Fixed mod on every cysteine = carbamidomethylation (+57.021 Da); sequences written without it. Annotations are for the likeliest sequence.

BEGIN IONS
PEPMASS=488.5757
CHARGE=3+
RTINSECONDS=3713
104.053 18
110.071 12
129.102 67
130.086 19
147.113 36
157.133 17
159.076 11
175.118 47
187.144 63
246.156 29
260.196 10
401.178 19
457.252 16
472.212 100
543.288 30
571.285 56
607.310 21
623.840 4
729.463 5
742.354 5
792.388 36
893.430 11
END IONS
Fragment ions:
- 472.212: b4
- 129.102: y1-H2O
- 571.285: b5
- 792.388: y7
- 147.113: y1
- 543.288: a5
- 607.310: y5
- 130.086: y1-NH3
- 401.178: b3
- 104.053: Imm-M
- 893.430: y8
- 159.076: internal-TG
- 260.196: y2
Matches: {"RDEAVTGQSEMLK": "99%"}
PTMs: none
Molecular formula: C59H102N18O23S
Theoretical neutral mass: 1462.7086 Da
Mass error: -2.3 ppm
Intensity explained: 69%
Bond coverage: 7 of 12
Stretches of unproven order: R1-E3, G7-Q8, S9-M11

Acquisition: Sample from Pseudomonas putida KT2440. The peptides result from digestion with trypsin. Mass spectrometer used: LTQ Orbitrap XL.